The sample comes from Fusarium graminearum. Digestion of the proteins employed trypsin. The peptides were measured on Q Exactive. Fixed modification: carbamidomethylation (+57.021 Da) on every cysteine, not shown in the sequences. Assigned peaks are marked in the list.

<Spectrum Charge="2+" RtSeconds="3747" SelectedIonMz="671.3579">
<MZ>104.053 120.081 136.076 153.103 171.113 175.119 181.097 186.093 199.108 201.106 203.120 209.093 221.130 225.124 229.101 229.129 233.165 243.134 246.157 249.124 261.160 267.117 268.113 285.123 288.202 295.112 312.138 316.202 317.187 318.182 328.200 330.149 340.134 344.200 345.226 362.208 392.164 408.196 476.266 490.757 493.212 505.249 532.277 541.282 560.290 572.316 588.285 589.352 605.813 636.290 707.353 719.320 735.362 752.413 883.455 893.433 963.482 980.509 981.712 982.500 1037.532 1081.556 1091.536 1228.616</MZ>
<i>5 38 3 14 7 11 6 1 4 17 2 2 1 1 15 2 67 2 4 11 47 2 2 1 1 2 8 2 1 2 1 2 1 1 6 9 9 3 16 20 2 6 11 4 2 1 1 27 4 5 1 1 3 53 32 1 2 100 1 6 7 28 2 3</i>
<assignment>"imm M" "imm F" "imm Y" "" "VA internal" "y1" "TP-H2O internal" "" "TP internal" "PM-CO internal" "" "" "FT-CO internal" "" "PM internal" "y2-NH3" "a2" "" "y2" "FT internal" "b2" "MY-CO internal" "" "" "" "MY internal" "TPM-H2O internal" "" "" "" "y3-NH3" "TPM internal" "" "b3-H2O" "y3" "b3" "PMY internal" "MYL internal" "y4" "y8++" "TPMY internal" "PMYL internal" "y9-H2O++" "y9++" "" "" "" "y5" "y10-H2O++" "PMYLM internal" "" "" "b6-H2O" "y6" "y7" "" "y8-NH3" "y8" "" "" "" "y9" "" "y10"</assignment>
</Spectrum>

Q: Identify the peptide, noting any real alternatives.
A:
1) LFTPMYLMVAR [0.99]